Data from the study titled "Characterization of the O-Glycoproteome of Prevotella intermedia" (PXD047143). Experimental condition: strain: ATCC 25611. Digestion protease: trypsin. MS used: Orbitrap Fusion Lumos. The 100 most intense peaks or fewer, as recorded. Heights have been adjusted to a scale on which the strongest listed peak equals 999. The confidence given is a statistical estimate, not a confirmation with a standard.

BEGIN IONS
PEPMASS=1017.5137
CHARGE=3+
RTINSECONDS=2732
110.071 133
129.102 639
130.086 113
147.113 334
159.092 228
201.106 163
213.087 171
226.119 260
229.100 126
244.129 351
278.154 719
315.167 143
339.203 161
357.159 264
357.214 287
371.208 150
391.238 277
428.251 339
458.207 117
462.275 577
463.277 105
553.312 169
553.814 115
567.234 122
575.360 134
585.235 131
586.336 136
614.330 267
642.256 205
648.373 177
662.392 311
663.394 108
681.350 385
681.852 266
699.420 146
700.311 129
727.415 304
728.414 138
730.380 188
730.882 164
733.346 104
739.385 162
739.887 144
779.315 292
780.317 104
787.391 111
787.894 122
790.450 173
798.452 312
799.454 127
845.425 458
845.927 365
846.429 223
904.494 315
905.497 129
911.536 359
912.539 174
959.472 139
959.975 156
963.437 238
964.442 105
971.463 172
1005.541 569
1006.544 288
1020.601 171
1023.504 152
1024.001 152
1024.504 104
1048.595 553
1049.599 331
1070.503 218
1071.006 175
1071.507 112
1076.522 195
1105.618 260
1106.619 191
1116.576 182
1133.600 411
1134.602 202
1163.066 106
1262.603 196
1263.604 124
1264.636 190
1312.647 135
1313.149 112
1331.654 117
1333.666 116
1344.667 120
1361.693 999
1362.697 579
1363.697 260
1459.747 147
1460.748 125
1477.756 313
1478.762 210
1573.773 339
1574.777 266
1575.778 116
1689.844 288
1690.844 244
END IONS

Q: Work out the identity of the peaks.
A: [(110.071, "H immonium"), (129.102, "y1-H2O"), (130.086, "y1-NH3"), (147.113, "y1"), (159.092, "W immonium"), (201.106, "int. PM-CO"), (213.087, "int. PD"), (226.119, "b2-H2O"), (229.100, "int. PM"), (244.129, "b2"), (278.154, "y2"), (339.203, "b3-H2O"), (357.159, "int. PMQ"), (357.214, "b3"), (371.208, "int. LAW"), (391.238, "y3"), (428.251, "b4"), (458.207, "int. PMQT"), (462.275, "y4"), (463.277, "y4 iso1"), (553.312, "b10²⁺"), (553.814, "b10²⁺ iso1"), (575.360, "y5"), (585.235, "int. PMGSPD"), (586.336, "a5"), (614.330, "b5"), (662.392, "y6"), (663.394, "y6 iso1"), (681.350, "y12²⁺"), (681.852, "y12²⁺ iso1"), (699.420, "a6"), (700.311, "int. PMQTNQ"), (727.415, "b6"), (728.414, "b6 iso1"), (730.380, "b14-H2O²⁺"), (730.882, "b14-H2O²⁺ iso1"), (739.385, "b14²⁺"), (739.887, "b14²⁺ iso1"), (787.391, "y14²⁺"), (787.894, "y14²⁺ iso1"), (790.450, "y7"), (798.452, "b7"), (799.454, "b7 iso1"), (845.425, "b16²⁺"), (845.927, "b16²⁺ iso1"), (846.429, "b16²⁺ iso2"), (904.494, "y8"), (905.497, "y8 iso1"), (911.536, "b8"), (912.539, "b8 iso1"), (959.472, "b18²⁺"), (959.975, "b18²⁺ iso1"), (1005.541, "y9"), (1006.544, "y9 iso1"), (1020.601, "a9"), (1023.504, "b19²⁺"), (1024.001, "b19²⁺ iso1"), (1024.504, "b19²⁺ iso2"), (1048.595, "b9"), (1049.599, "b9 iso1"), (1070.503, "y20²⁺"), (1071.006, "y20²⁺ iso1"), (1071.507, "y20²⁺ iso2"), (1105.618, "b10"), (1106.619, "b10 iso1"), (1116.576, "y10-NH3"), (1133.600, "y10"), (1134.602, "y10 iso1"), (1264.636, "y11"), (1344.667, "y12-NH3"), (1361.693, "y12"), (1362.697, "y12 iso1"), (1363.697, "y12 iso2"), (1459.747, "b14-H2O"), (1460.748, "b14-H2O iso1"), (1477.756, "b14"), (1478.762, "b14 iso1"), (1573.773, "y14"), (1574.777, "y14 iso1"), (1575.778, "y14 iso2"), (1689.844, "b16"), (1690.844, "b16 iso1")]

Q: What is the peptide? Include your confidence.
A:
1. KDLAWIALHGPMGSPDPMQTNQSIAIMK: 0.99

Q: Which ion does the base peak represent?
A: m/z 1361.693 is labelled y12, which refers to the last 12 residues (PMQTNQSIAIMK), charge 1+.

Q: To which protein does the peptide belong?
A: CARDB domain-containing protein (PIOMA14_I_1237, A0A0S3UJS1), residues 374 to 401 (not unique: other genes encoding it, 10).

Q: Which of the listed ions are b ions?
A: b2, b3, b4, b5, b6, b7, b8, b9, b10, b14, b16, b18 and b19.

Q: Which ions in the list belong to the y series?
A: y1, y2, y3, y4, y5, y6, y7, y8, y9, y10, y11, y12, y14 and y20.